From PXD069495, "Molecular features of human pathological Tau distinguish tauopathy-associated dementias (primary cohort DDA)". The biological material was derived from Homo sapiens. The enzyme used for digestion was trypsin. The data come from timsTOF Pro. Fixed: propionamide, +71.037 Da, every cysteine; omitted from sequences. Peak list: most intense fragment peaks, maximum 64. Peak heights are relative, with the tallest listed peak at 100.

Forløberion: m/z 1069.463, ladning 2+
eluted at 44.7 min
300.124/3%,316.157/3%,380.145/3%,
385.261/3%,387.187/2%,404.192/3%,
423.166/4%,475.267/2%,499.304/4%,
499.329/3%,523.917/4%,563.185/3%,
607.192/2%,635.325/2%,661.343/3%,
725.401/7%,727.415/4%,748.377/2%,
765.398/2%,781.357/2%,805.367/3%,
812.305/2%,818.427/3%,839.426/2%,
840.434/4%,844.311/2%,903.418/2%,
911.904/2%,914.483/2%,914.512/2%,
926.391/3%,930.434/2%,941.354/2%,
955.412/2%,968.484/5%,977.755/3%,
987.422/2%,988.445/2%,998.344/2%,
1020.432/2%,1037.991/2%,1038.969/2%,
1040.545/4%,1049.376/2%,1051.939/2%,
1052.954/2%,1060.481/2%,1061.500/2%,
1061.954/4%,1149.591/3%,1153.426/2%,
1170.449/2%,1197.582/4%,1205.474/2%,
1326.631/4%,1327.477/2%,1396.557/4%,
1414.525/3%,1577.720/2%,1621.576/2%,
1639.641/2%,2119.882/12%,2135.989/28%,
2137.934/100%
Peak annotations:
385.261	y3
499.304	y4
725.401	y6
839.426	y7
968.484	y8
1197.582	y10
1326.631	y11
911.904	y15 2+
812.305	b7
941.354	b8
1170.449	b10
1639.641	b14
1153.426	b10-NH3
1060.481	parent-H2O 2+
2137.934	parent
Leading candidate: VTDDM[Oxidation]YAEQTENPENPLR
Est. probability: 0.90
Could also be: none close
Modified residues: oxidation on M5; Chemical formula: C88H136N24O36S; Calculated monoisotopic mass: 2136.9270 Da; Matched intensity: 48%; Bond coverage: 8 of 17; Source protein: Transcriptional regulator QRICH1 (QRICH1, Q2TAL8); Protein positions: 683-700; Order not shown by the fragments: V1-D3, D4-A7, Q9-T10, P13-E14, P16-R18